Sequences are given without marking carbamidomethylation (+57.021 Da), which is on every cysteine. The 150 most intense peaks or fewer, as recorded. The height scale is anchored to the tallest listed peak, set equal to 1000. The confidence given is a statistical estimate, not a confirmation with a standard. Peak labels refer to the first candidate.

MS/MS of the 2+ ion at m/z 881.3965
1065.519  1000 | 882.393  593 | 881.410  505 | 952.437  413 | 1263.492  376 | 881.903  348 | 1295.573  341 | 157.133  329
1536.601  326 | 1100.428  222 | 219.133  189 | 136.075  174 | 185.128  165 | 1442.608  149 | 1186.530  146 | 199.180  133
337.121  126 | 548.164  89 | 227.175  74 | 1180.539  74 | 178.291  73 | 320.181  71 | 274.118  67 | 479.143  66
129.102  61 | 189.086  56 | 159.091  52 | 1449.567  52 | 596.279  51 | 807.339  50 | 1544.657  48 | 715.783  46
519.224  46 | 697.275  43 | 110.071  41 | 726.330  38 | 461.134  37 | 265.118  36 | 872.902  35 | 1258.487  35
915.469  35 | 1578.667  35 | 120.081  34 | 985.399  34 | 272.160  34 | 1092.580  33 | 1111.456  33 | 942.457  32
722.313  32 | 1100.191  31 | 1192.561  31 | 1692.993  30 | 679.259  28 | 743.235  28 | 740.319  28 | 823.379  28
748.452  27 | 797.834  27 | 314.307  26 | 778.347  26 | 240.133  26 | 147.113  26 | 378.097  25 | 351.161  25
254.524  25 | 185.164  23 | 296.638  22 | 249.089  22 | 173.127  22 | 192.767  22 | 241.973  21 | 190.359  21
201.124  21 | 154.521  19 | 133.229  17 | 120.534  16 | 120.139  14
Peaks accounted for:
219.133	y2 +SI
320.181	y3 +T
697.275	y6 +N(+0.98)DM(+15.99)
185.128	b2 +AI
272.160	b3 +S
952.437	b9
1065.519	b10 +L
1180.539	b11 +N(+0.98)
1295.573	b12 +D
1442.608	b13 +M(+15.99)
201.124	y2-H2O
679.259	y6-H2O
726.330	b7-H2O
807.339	b15-NH3++
157.133	a2
189.086	int TS
249.089	int M(+15.99)T
378.097	int N(+0.98)DM(+15.99)
479.143	int N(+0.98)DM(+15.99)T
110.071	imm H
ID: AISDELDHALN(+0.98)DM(+15.99)TSI
Conf.: very strong
Elemental formula: C72H116N18O31S | Matched intensity: 41% | Cleavages seen: 8 of 15 | From protein: Tropomyosin alpha-3 chain (Tpm3, P21107) | Residues: 270-285 | Species: Mus musculus

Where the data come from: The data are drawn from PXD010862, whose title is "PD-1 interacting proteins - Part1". The sample derives from Mus musculus. Short-term expanded CD4+ T cells were lysed in n-dodecyl-β-maltoside buffer. Affinity purification was on Strep-Tactin beads with D-biotin elution, then tryptic digestion. Analysis was on an Orbitrap Fusion Lumos using DDA HCD for the spectral library and SWATH-MS for quantification. Digested with trypsin. Acquisition was done on Orbitrap Fusion Lumos. Fragments with a clear isotope pattern were recalculated as singly charged ions.